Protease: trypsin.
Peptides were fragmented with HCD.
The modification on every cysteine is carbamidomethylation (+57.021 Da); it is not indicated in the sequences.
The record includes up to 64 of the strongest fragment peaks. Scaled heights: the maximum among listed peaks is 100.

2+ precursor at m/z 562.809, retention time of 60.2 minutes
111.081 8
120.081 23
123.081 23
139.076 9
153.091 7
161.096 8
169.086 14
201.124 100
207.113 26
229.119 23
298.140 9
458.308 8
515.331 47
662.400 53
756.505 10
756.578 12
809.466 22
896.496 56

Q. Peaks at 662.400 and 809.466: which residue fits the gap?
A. The distance between the peaks is 147.066, which fits the residue mass of phenylalanine (F), 147.068.

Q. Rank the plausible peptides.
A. DLSFFGGLLR [0.99]

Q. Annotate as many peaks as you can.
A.
- 458.308: y4
- 515.331: y5
- 662.400: y6
- 809.466: y7
- 896.496: y8
- 229.119: b2
- 298.140: b3-H2O
- 201.124: a2
- 120.081: imm(F)